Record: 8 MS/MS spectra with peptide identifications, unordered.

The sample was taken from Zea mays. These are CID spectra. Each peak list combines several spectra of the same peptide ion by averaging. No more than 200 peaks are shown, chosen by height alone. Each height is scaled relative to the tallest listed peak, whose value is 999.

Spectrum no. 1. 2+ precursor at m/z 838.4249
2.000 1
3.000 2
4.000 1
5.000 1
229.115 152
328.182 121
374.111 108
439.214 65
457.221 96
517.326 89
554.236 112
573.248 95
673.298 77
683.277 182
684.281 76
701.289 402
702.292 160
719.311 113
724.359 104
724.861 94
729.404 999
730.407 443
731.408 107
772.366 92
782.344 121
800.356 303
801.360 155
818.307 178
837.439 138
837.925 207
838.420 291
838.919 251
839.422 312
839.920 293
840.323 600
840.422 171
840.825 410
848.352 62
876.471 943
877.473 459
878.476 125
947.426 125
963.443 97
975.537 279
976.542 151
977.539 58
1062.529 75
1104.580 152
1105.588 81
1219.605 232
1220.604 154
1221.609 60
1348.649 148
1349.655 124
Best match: EVVEDEVFPDGTVLK (confidence 0.99)
Annotated peaks: 517.326: y5, 729.404: y7, 876.471: y8, 975.537: y9, 1104.580: y10, 1219.605: y11, 1348.649: y12, 724.359: y13++, 229.115: b2, 328.182: b3, 457.221: b4, 701.289: b6, 800.356: b7, 947.426: b8, 439.214: b4-H2O, 554.236: b5-H2O, 683.277: b6-H2O, 782.344: b7-H2O, 673.298: a6, 772.366: a7, 838.420: precursor++, 374.111: EDE internal, 684.281: b6-H2O isotope, 702.292: b6 isotope, 724.861: y13++ isotope, 730.407: y7 isotope, 731.408: y7 2nd isotope, 801.360: b7 isotope, 838.919: precursor++ isotope, 839.422: precursor++ 2nd isotope, 839.920: precursor++ 3rd isotope, 877.473: y8 isotope, 878.476: y8 2nd isotope, 976.542: y9 isotope, 977.539: y9 2nd isotope, 1105.588: y10 isotope, 1220.604: y11 isotope, 1221.609: y11 2nd isotope, 1349.655: y12 isotope

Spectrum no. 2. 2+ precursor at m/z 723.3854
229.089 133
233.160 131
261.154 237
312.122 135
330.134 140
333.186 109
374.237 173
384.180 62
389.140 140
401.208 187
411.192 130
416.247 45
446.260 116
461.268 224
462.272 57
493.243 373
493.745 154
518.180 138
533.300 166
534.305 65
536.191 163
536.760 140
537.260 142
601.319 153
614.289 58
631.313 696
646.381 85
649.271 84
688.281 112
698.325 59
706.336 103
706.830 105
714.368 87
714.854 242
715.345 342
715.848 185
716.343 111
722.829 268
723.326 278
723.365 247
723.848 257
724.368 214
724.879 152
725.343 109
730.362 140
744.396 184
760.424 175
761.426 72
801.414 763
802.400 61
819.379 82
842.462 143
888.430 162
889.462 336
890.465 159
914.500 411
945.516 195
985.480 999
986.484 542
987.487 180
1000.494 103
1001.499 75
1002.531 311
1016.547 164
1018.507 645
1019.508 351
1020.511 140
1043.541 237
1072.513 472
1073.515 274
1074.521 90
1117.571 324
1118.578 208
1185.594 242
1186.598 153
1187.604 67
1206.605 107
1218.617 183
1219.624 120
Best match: FLLSPSAESIPER (confidence 0.99)
Annotated peaks: 401.208: y3, 601.319: y5, 730.362: y6, 888.430: y8, 985.480: y9, 493.243: y9++, 1072.513: y10, 536.760: y10++, 1185.594: y11, 261.154: b2, 374.237: b3, 461.268: b4, 384.180: y3-NH3, 233.160: a2, 714.368: precursor-H2O++, 714.854: precursor-NH3++, 723.365: precursor++, 462.272: b4 isotope, 493.745: y9++ isotope, 537.260: y10++ isotope, 715.345: precursor-NH3++ isotope, 715.848: precursor-NH3++ 2nd isotope, 716.343: precursor-NH3++ 3rd isotope, 986.484: y9 isotope, 987.487: y9 2nd isotope, 1073.515: y10 isotope, 1074.521: y10 2nd isotope, 1186.598: y11 isotope, 1187.604: y11 2nd isotope

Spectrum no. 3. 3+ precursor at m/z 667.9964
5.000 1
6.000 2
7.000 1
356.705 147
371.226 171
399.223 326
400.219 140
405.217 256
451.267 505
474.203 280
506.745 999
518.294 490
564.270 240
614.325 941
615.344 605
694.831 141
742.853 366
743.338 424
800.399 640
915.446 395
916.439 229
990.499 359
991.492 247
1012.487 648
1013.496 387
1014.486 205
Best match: FKELPPYDPDWYYIR (confidence 0.99)
Annotated peaks: 451.267: y3, 614.325: y4, 800.399: y5, 915.446: y6, 1012.487: y7, 506.745: y7++, 564.270: y8++, 742.853: y11++, 405.217: b3, 518.294: b4, 615.344: b5, 356.705: b6++, 990.499: b8, 694.831: b11++, 371.226: KEL internal, 916.439: y6 isotope, 991.492: b8 isotope, 1013.496: y7 isotope, 1014.486: y7 2nd isotope

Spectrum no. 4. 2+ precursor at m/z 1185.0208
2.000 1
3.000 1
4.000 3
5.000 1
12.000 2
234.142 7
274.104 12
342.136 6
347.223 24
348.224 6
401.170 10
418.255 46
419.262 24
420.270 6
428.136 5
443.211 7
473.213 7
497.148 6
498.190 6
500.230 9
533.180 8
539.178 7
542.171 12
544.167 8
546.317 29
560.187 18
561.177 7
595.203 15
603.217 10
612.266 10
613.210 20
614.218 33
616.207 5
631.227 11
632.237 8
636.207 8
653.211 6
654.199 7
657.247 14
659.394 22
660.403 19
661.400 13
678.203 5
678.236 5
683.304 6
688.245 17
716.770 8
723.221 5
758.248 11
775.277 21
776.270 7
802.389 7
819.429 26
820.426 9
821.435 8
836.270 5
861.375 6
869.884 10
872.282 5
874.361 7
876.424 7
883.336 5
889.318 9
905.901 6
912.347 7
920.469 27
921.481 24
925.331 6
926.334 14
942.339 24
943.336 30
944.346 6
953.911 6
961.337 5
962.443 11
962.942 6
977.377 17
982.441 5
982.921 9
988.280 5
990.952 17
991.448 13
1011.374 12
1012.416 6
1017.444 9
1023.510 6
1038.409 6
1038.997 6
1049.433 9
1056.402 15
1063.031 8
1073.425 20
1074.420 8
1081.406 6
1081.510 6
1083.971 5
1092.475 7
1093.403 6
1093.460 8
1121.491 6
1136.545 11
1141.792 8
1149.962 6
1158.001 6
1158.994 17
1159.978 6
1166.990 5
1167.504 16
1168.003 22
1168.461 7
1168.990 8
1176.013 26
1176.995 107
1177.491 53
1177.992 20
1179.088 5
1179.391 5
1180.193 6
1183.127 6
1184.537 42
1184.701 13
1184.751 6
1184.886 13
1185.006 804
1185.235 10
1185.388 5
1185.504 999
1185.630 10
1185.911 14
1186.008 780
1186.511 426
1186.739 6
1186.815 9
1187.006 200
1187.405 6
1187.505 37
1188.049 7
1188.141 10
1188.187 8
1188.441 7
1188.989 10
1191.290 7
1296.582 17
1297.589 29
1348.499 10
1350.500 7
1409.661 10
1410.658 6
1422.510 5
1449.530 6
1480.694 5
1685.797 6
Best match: EGSDGNAGSNALC(cam)DTTC(cam)LQALSK (confidence 0.99)
Annotated peaks: 234.142: y2, 347.223: y3, 418.255: y4, 546.317: y5, 659.394: y6, 819.429: y7, 920.469: y8, 1136.545: y10, 1296.582: y11, 1409.661: y12, 1480.694: y13, 869.884: y16++, 962.443: y18++, 990.952: y19++, 274.104: b3, 560.187: b6, 631.227: b7, 688.245: b8, 775.277: b9, 889.318: b10, 1073.425: b12, 1348.499: b14, 1449.530: b15, 802.389: y7-NH3, 861.375: y16-NH3++, 953.911: y18-NH3++, 982.441: y19-NH3++, 428.136: b5-H2O, 542.171: b6-H2O, 613.210: b7-H2O, 614.218: b7-NH3, 758.248: b9-NH3, 872.282: b10-NH3, 942.339: b11-H2O, 943.336: b11-NH3, 1056.402: b12-NH3, 1176.013: precursor-H2O++, 1185.006: precursor++, 473.213: C(cam)LQA internal, 348.224: y3 isotope, 419.262: y4 isotope, 420.270: y4 2nd isotope, 632.237: b7 isotope, 660.403: y6 isotope, 661.400: y6 2nd isotope, 776.270: b9 isotope, 820.426: y7 isotope, 821.435: y7 2nd isotope, 921.481: y8 isotope, 944.346: b11-NH3 isotope, 962.942: y18++ isotope, 991.448: y19++ isotope, 1074.420: b12 isotope, 1185.504: precursor++ isotope, 1186.008: precursor++ 2nd isotope, 1186.511: precursor++ 3rd isotope, 1410.658: y12 isotope

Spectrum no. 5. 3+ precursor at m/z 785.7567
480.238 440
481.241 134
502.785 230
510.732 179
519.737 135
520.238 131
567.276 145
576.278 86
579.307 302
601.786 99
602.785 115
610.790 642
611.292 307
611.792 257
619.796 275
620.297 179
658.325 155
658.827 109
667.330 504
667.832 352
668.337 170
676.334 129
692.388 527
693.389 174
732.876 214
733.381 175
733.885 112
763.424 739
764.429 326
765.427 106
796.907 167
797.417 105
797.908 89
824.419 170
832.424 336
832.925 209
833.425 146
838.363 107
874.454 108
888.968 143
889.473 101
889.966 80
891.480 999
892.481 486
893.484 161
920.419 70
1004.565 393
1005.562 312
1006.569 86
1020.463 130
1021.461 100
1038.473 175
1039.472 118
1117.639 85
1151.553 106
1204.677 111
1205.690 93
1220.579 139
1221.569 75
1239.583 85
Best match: EGNDLHATVTISLLQALVGFEK (confidence 0.90)
Annotated peaks: 480.238: y4, 579.307: y5, 692.388: y6, 763.424: y7, 891.480: y8, 1004.565: y9, 502.785: y9++, 1117.639: y10, 1204.677: y11, 838.363: b8, 1038.473: b10, 519.737: b10++, 1151.553: b11, 576.278: b11++, 619.796: b12++, 676.334: b13++, 732.876: b14++, 796.907: b15++, 832.424: b16++, 888.968: b17++, 874.454: y8-NH3, 1020.463: b10-H2O, 510.732: b10-H2O++, 567.276: b11-H2O++, 1220.579: b12-H2O, 610.790: b12-H2O++, 667.330: b13-H2O++, 481.241: y4 isotope, 520.238: b10++ isotope, 611.292: b12-H2O++ isotope, 611.792: b12-H2O++ 2nd isotope, 620.297: b12++ isotope, 667.832: b13-H2O++ isotope, 668.337: b13-H2O++ 2nd isotope, 693.389: y6 isotope, 733.381: b14++ isotope, 733.885: b14++ 2nd isotope, 764.429: y7 isotope, 765.427: y7 2nd isotope, 797.417: b15++ isotope, 797.908: b15++ 2nd isotope, 832.925: b16++ isotope, 833.425: b16++ 2nd isotope, 889.473: b17++ isotope, 889.966: b17++ 2nd isotope, 892.481: y8 isotope, 893.484: y8 2nd isotope, 1005.562: y9 isotope, 1006.569: y9 2nd isotope, 1021.461: b10-H2O isotope, 1039.472: b10 isotope, 1205.690: y11 isotope, 1221.569: b12-H2O isotope

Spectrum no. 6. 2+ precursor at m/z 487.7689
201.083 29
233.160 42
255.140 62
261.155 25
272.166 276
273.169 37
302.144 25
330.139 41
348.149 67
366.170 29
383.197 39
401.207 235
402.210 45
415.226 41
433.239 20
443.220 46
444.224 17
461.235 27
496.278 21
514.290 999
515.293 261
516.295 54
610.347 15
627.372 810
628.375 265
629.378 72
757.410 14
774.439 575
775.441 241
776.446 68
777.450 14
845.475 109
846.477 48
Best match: EAFLLEPR (confidence 0.99)
Annotated peaks: 272.166: y2, 401.207: y3, 514.290: y4, 627.372: y5, 774.439: y6, 845.475: y7, 201.083: b2, 348.149: b3, 461.235: b4, 255.140: y2-NH3, 383.197: y3-H2O, 496.278: y4-H2O, 610.347: y5-NH3, 757.410: y6-NH3, 330.139: b3-H2O, 443.220: b4-H2O, 433.239: a4, 233.160: FL-CO internal, 261.155: FL internal, 273.169: y2 isotope, 402.210: y3 isotope, 444.224: b4-H2O isotope, 515.293: y4 isotope, 516.295: y4 2nd isotope, 628.375: y5 isotope, 629.378: y5 2nd isotope, 775.441: y6 isotope, 776.446: y6 2nd isotope, 777.450: y6 3rd isotope, 846.477: y7 isotope

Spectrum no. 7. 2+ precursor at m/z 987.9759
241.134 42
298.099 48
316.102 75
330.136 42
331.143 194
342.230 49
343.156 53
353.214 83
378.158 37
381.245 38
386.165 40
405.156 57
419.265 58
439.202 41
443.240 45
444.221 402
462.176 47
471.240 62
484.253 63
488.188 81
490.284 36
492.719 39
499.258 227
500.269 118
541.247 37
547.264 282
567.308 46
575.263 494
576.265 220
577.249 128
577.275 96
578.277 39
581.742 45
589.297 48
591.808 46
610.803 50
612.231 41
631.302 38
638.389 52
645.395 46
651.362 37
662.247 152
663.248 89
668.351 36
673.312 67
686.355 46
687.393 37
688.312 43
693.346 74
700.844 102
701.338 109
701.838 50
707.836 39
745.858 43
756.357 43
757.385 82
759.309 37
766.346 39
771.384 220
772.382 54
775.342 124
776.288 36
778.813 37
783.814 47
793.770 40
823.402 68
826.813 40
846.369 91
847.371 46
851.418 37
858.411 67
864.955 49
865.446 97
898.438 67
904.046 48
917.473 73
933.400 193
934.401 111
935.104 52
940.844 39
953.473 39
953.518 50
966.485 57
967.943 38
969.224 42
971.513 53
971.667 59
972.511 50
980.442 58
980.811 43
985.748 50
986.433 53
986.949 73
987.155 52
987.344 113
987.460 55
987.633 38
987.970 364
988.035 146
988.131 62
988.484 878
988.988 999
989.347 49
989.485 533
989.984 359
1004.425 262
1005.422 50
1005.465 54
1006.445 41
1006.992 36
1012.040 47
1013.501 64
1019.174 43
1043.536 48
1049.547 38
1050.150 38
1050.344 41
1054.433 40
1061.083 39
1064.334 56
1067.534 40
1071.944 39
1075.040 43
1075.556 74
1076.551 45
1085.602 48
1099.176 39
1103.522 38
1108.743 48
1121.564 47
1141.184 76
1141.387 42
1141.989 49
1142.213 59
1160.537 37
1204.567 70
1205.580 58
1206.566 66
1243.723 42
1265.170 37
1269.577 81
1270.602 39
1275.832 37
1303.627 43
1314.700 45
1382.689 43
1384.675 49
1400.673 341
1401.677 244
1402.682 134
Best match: GLC(cam)LMPVSLASAISSATC(cam)H (confidence 0.99)
Annotated peaks: 316.102: y2, 488.188: y4, 662.247: y6, 775.342: y7, 846.369: y8, 933.400: y9, 1004.425: y10, 1204.567: y12, 1303.627: y13, 700.844: y14++, 766.346: y15++, 331.143: b3, 444.221: b4, 575.263: b5, 771.384: b7, 858.411: b8, 971.513: b9, 1400.673: b14, 298.099: y2-H2O, 757.385: y15-H2O++, 953.473: b9-H2O, 1382.689: b14-H2O, 547.264: a5, 987.970: precursor++, 405.156: C(cam)LM internal, 576.265: b5 isotope, 577.275: b5 2nd isotope, 578.277: b5 3rd isotope, 663.248: y6 isotope, 701.338: y14++ isotope, 701.838: y14++ 2nd isotope, 772.382: b7 isotope, 847.371: y8 isotope, 934.401: y9 isotope, 972.511: b9 isotope, 1005.422: y10 isotope, 1205.580: y12 isotope, 1206.566: y12 2nd isotope, 1401.677: b14 isotope, 1402.682: b14 2nd isotope

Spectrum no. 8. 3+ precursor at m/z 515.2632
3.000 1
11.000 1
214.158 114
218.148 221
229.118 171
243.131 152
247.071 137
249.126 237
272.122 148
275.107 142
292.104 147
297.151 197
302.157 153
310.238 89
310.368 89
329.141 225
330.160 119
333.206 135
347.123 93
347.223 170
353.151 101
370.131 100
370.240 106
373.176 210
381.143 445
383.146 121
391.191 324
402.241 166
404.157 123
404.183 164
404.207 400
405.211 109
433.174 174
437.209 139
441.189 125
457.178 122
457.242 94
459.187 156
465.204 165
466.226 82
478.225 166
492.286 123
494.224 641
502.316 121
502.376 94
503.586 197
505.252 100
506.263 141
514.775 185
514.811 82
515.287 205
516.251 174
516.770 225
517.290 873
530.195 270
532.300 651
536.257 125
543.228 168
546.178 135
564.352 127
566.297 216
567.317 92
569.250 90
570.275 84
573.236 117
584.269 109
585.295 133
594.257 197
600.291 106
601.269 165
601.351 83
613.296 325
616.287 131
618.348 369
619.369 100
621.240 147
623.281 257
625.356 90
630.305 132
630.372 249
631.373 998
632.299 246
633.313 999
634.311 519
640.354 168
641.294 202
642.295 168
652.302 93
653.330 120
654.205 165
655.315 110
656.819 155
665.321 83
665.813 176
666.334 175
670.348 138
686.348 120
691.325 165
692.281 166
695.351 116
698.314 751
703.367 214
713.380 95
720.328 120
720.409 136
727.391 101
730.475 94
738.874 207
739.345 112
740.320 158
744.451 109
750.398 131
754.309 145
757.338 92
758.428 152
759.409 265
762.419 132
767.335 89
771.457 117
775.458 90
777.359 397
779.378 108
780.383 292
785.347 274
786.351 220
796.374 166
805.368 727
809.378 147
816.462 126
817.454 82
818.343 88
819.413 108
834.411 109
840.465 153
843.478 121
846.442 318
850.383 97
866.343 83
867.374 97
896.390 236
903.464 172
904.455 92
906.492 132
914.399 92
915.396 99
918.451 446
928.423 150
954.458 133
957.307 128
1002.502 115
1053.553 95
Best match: GHDALFGSELIDAAK (confidence 0.99)
Annotated peaks: 218.148: y2, 404.207: y4, 517.290: y5, 630.372: y6, 759.409: y7, 846.442: y8, 903.464: y9, 381.143: b4, 494.224: b5, 641.294: b6, 698.314: b7, 785.347: b8, 666.334: y13-H2O++, 623.281: b6-H2O, 767.335: b8-H2O, 353.151: a4, 466.226: a5, 613.296: a6, 330.160: SEL internal, 405.211: LFGS internal, 437.209: HDAL internal, 642.295: b6 isotope, 786.351: b8 isotope, 904.455: y9 isotope